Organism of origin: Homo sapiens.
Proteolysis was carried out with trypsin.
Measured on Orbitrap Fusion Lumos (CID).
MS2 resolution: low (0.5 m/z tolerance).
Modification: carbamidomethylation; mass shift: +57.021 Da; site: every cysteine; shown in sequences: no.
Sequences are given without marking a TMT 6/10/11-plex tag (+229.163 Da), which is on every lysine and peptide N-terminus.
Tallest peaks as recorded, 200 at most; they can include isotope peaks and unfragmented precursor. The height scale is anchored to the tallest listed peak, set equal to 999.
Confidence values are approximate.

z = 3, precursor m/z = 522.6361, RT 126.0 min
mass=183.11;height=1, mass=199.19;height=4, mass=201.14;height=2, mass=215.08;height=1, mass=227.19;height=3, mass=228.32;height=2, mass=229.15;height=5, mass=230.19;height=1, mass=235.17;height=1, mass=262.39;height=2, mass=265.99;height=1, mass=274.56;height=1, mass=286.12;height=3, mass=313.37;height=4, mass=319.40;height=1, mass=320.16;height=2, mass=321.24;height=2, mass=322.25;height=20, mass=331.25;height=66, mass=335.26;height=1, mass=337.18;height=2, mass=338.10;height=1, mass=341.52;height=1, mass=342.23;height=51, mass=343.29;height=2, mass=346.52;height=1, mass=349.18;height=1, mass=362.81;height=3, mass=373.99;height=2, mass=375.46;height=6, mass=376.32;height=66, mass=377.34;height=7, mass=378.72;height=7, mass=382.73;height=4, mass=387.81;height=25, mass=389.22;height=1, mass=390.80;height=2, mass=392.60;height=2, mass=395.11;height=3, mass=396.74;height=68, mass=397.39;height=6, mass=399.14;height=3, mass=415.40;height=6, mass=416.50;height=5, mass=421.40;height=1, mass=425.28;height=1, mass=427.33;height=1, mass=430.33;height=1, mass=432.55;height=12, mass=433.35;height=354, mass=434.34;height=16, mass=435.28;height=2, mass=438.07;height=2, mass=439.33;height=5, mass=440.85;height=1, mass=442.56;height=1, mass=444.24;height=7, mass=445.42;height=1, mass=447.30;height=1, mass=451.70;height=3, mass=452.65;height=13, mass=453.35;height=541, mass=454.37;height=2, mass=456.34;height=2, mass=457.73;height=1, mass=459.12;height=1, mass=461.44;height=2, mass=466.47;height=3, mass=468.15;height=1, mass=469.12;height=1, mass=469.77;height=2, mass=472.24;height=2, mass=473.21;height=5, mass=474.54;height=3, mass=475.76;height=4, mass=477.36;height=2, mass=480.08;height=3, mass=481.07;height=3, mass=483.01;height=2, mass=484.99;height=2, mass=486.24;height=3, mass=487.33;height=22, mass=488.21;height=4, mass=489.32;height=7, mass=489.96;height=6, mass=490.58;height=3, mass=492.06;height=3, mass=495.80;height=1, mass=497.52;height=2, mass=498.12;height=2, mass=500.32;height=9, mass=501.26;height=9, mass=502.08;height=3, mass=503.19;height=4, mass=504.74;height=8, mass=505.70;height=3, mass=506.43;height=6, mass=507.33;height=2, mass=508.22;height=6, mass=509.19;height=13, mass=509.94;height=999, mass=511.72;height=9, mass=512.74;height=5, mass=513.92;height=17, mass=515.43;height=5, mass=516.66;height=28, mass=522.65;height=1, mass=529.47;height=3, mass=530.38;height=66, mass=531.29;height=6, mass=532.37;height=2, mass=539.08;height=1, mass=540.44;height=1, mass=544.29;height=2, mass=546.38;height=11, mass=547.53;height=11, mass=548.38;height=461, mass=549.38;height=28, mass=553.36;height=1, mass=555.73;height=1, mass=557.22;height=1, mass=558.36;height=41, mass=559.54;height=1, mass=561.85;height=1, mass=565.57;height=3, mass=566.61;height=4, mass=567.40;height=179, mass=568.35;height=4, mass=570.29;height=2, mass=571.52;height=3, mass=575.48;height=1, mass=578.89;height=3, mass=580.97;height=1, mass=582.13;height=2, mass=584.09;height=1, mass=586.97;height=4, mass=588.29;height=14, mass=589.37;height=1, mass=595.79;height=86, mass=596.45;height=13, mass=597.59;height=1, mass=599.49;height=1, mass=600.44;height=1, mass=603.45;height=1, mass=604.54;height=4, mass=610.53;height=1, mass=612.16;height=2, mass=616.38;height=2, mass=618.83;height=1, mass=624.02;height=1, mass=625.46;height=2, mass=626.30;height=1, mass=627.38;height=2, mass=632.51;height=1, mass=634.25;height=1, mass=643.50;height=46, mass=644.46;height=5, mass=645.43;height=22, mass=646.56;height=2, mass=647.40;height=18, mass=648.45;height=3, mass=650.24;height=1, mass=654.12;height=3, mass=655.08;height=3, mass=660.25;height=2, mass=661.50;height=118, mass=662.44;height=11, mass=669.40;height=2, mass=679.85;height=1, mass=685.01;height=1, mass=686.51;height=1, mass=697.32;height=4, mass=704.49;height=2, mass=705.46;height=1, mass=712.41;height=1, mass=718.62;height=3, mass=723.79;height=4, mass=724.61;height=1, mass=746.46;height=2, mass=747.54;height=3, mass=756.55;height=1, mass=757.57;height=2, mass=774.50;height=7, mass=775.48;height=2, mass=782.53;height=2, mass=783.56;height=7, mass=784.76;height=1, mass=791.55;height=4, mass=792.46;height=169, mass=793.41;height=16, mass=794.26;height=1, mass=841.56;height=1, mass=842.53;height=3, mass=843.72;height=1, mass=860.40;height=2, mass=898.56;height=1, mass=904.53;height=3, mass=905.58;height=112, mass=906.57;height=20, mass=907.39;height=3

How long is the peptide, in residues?
Peptide length = 11 residues.

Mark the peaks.
331.25 = y4 2+; 376.32 = y1; 377.34 = y1 isotope; 396.74 = b6 2+; 433.35 = y2; 434.34 = y2 isotope; 453.35 = b7 2+; 487.33 = b3; 488.21 = b3 isotope; 509.94 = b8 2+; 516.66 = parent-H2O 3+; 530.38 = y3-H2O; 531.29 = y3-H2O isotope; 548.38 = y3; 549.38 = y3 isotope; 558.36 = b9-H2O 2+; 595.79 = b10 2+; 643.50 = y4-H2O; 644.46 = y4-H2O isotope; 645.43 = b5; 646.56 = b5 isotope; 661.50 = y4; 662.44 = y4 isotope; 792.46 = b6; 793.41 = b6 isotope; 905.58 = b7; 906.57 = b7 isotope

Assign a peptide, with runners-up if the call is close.
DAATGFLLDGK
Assignment confidence: 0.99

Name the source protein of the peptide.
Serine/threonine-protein kinase 11-interacting protein (STK11IP, Q8N1F8), residues 311 to 321.

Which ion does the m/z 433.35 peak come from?
m/z 433.35 is y2: the last 2 residues (GK), charge 1+.

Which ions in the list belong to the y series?
y1, y2, y3 and y4.